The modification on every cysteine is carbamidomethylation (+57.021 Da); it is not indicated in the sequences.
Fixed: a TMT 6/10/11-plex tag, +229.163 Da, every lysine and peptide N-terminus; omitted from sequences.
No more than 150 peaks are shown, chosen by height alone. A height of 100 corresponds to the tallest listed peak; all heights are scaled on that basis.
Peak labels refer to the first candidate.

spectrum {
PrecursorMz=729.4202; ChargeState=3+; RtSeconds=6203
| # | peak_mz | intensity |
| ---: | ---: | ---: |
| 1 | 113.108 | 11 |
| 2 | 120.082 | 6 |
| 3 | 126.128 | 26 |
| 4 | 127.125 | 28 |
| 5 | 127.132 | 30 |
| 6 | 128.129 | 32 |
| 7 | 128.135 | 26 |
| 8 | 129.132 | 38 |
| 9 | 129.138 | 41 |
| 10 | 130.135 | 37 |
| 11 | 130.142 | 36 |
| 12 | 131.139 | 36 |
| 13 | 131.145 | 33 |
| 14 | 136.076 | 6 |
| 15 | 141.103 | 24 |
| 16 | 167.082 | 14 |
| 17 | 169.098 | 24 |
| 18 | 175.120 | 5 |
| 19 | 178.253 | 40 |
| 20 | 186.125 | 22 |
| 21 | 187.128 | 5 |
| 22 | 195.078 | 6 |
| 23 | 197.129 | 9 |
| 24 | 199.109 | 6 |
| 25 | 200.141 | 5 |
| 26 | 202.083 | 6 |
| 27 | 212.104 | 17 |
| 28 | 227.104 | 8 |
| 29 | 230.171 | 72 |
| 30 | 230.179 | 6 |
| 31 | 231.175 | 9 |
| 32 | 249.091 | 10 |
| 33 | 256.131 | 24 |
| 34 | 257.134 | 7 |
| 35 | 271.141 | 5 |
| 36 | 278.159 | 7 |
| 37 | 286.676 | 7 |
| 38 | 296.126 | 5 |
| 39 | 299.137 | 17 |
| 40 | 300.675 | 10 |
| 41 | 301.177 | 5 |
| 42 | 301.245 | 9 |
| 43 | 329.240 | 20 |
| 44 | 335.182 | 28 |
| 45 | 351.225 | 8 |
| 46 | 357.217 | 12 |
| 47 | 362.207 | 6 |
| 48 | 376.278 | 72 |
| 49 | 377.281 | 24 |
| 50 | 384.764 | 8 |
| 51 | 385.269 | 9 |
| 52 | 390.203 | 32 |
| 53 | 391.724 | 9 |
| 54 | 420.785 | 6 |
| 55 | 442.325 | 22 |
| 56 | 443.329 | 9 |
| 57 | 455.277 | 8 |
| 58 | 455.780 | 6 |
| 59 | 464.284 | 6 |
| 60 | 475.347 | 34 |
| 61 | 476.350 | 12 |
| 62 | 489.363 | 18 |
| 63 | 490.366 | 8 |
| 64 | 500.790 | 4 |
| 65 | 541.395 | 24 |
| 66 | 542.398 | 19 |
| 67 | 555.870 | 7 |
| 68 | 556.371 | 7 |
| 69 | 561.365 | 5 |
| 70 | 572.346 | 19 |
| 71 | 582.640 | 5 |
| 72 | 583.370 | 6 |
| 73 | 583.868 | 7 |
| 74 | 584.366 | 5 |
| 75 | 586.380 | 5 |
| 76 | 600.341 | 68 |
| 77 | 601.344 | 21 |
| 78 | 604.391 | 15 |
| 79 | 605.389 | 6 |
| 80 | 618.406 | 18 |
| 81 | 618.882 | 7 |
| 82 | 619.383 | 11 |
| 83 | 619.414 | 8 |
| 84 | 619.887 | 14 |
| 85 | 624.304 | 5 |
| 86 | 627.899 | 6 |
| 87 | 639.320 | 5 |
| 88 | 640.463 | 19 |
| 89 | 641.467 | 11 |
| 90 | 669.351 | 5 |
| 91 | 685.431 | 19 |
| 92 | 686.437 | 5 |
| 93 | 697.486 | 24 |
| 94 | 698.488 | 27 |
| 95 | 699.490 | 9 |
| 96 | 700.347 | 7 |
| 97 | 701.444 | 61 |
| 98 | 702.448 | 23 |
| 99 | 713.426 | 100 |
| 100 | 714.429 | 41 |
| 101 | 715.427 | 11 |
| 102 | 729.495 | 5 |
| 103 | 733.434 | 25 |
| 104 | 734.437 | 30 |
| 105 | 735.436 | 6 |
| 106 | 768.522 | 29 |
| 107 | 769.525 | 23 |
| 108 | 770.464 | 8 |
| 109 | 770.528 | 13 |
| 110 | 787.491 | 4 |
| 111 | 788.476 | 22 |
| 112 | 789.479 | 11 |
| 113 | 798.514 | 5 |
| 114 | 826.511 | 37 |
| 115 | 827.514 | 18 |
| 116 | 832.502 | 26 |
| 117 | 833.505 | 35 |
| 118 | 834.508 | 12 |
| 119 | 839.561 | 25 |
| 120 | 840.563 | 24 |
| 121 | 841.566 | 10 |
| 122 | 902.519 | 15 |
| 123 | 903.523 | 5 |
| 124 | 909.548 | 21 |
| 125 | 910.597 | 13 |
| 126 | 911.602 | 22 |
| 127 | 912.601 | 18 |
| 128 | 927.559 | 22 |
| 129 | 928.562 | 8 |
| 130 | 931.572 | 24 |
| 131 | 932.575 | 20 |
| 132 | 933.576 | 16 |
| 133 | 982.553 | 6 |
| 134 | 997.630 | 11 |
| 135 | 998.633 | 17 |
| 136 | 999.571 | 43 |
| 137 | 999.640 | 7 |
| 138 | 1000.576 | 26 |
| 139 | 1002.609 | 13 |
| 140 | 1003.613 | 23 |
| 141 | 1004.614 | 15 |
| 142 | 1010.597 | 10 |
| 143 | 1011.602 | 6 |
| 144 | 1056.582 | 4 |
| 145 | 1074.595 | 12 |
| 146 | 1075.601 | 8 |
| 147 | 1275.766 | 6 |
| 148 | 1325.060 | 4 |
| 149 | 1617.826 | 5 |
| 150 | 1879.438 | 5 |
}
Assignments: y1 +K = 376.28, y2 +V = 475.35, y3 +Q(deam) = 604.39, y4 +P = 701.44, y4++ = 351.23, y5 +S = 788.48, y6 +N = 902.52, y7 +P = 999.57, b1 +C = 390.20, b3 +PL = 600.34, b4 +I = 713.43, b5 +I = 826.51, b6 +T = 927.56, b7 +M(ox) = 1074.60, y3-H2O = 586.38, y5-H2O = 770.46, y7-NH3 = 982.55, b6-H2O = 909.55, b7-CH4SO = 1010.60, b7-H2O = 1056.58, a1 = 362.21, a3 = 572.35, a4 = 685.43, a5 = 798.51, internal PNS = 299.14, internal PNSPQ(deam)V = 624.30, intact tag = 230.17, tag reporter = 126.13, tag reporter = 127.13, tag reporter = 127.13, tag reporter = 128.13, tag reporter = 128.14, tag reporter = 129.13, tag reporter = 129.14, tag reporter = 130.14, tag reporter = 130.14, tag reporter = 131.14, tag reporter = 131.15, intact tag M+1 = 231.18, y1 M+1 = 377.28, y2 M+1 = 476.35, b3 M+1 = 601.34, y3 M+1 = 605.39, a4 M+1 = 686.44, y4 M+1 = 702.45, b4 M+1 = 714.43, b4 M+2 = 715.43, y5 M+1 = 789.48, b5 M+1 = 827.51, y6 M+1 = 903.52, b6 M+1 = 928.56, y7 M+1 = 1000.58, b7-CH4SO M+1 = 1011.60, b7 M+1 = 1075.60
Peptide: CPLIITM(ox)LPNSPQ(deam)VK
Confidence in the match: 0.99
Other contenders: none close
Chemical formula: C92[13C]8H170N20[15N]2O27S2
Theoretical neutral mass: 2185.2256 Da
Error: +6.0 ppm
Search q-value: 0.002
Organism: Desulfitobacterium hafniense
Order taken from the database: P2-L3

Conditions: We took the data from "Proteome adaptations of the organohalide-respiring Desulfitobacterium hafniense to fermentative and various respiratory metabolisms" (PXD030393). Organism: Desulfitobacterium hafniense DCB-2. Recorded for this sample: strain: DCB-2; material: cells; extract: OFF-Gel peptide fraction; fraction: 07. The proteins had been digested by trypsin. The mass spectrometer used was Orbitrap Fusion Lumos, with HCD as the fragmentation method.